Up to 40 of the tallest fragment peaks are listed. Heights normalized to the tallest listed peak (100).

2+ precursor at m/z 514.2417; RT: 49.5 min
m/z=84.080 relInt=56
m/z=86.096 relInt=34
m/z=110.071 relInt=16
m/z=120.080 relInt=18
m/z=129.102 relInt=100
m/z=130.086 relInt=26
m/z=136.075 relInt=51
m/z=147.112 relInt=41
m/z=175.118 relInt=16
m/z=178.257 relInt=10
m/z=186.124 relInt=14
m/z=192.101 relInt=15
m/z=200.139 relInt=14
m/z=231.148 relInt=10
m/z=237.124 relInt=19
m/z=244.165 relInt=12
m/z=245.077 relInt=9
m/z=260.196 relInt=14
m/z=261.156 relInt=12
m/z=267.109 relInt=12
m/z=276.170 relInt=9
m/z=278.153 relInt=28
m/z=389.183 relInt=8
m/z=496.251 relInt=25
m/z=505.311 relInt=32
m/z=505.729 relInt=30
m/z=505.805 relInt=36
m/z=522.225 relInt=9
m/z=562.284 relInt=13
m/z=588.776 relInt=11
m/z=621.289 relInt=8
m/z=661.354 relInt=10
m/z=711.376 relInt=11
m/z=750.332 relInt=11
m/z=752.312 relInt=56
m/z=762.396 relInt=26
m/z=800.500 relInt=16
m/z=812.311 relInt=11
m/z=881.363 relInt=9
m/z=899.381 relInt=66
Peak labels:
mz,ion
147.112,y(1)
278.153,y(2)
522.225,y(4)
752.312,y(6)
899.381,y(7)
276.170,b(2)
621.289,b(5)
750.332,b(6)
881.363,b(7)
129.102,y(1)-H2O
130.086,y(1)-NH3
389.183,y(3)-H2O
505.729,prec-NH3^2
84.080,imm. K-NH3
120.080,imm. F
ID: KFTEDEMK
Confidence: 99%
Modifications: none
Chemical formula: C44H70N10O16S
Explained intensity: 51%
Backbone bonds with an ion: 6 of 7
Measured neutral mass: 1026.469 Da

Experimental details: Recorded for this sample: organism: Saccharomyces cerevisiae. Digestion protease: trypsin. Frag. method: HCD.